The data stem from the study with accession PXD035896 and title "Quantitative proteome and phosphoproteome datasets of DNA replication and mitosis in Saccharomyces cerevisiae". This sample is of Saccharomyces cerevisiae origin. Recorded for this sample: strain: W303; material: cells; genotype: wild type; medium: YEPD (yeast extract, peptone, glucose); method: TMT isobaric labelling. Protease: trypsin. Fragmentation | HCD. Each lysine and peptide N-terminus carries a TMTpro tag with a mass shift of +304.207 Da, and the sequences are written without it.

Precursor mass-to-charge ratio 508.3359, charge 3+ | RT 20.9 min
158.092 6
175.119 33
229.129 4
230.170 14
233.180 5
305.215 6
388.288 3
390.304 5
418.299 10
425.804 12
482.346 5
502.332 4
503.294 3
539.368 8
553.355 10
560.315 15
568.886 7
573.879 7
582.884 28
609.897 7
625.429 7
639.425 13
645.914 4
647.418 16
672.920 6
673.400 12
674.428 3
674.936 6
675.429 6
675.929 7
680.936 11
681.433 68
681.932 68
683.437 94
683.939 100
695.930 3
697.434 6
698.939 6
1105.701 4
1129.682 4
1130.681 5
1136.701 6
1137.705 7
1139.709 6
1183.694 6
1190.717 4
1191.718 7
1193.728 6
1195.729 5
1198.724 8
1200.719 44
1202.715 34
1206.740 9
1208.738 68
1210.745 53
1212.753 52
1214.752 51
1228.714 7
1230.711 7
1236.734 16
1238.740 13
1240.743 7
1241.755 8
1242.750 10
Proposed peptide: LKIGGSLAR
Conf.: confident
Not ruled out: none in contention
Mods: only the fixed ones
Molecular formula: C56[13C]14H125N15[15N]4O17
Monoisotopic mass: 1521.9852 Da
Mass error: +0.4 ppm
Intensity explained: 17%
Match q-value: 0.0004
Precursor neutral mass: 1521.986 Da
Residues the ladder does not order: none
Fragment ions: y1-NH3 158.09; y1 175.12; y2-NH3 229.13; cleaved tag 305.22; a1 390.30; b1 418.30; b2(2+) 425.80; b3(2+) 482.35; precursor-H2O(3+) 502.33; y5 503.29; b5(2+) 539.37; y8(2+) 553.36; y6 560.32; b6-H2O(2+) 573.88; b6(2+) 582.88; b7(2+) 639.43; y7 673.40; y8 1105.70